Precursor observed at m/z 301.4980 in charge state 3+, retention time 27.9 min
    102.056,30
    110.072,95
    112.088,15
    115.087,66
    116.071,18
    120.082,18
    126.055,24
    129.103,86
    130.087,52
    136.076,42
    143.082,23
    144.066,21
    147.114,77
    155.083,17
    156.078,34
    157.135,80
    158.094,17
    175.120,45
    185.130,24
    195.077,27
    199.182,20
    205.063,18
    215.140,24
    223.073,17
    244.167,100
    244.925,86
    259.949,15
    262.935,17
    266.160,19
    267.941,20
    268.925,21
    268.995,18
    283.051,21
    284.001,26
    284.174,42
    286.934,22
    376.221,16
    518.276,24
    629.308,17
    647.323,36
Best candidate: AAIEAYHK
Probability correct: 0.99
Modified residues: none
Precursor mass error: +7.1 ppm
Share of listed intensity explained: 42%
Bond coverage: 5 of 7
Neutral mass: 901.472 Da
Residues the ladder does not order: A5-Y6
Fragment ions: imm. H = 110.072, y1-H2O = 129.103, y1 = 147.114, a2 = 115.087, y1-NH3 = 130.087, imm. Y = 136.076, y2 = 284.174, y5 = 647.323, imm. E = 102.056, y4 = 518.276, b2 = 143.082, y5-H2O = 629.308

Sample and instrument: In terms of species, the sample is from Bombyx mori. Recorded for this sample: material: whole animal; time: egg, freshly laid (white); stage: egg. Protease: trypsin. Run on Orbitrap Exploris 480, fragmented with HCD.